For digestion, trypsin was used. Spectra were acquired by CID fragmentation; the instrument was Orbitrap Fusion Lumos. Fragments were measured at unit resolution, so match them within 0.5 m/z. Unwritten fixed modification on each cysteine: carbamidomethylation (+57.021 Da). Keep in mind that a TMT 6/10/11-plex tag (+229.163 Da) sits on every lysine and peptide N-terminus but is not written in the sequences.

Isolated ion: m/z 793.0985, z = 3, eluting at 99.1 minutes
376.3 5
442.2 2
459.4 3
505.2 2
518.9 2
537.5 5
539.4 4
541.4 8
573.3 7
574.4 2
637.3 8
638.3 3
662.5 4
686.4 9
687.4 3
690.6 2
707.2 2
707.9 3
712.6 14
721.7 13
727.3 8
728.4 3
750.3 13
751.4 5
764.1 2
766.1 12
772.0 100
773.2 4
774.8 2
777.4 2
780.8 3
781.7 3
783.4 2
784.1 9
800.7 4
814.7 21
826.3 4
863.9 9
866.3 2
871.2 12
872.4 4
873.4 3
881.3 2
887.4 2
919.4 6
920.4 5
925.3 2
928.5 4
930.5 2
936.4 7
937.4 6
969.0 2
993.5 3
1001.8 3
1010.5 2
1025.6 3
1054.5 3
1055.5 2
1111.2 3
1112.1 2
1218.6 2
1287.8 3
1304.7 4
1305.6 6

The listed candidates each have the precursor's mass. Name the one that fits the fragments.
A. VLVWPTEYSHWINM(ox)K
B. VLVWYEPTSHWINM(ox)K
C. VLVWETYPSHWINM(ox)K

The answer is A. Matching b and y ions: 21 for A, 17 for B and 17 for C.

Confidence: 99%
Ion assignments: y1 (376.3), b3 (541.4), y3 (637.3), y3 13C (638.3), y8^2 (662.5), b10-H2O^2 (712.6), b10^2 (721.7), b4 (727.3), b4 13C (728.4), y4 (750.3), y4 13C (751.4), b11^2 (814.7), b12^2 (871.2), y5 (936.4), b7 (1054.5), b9 (1304.7)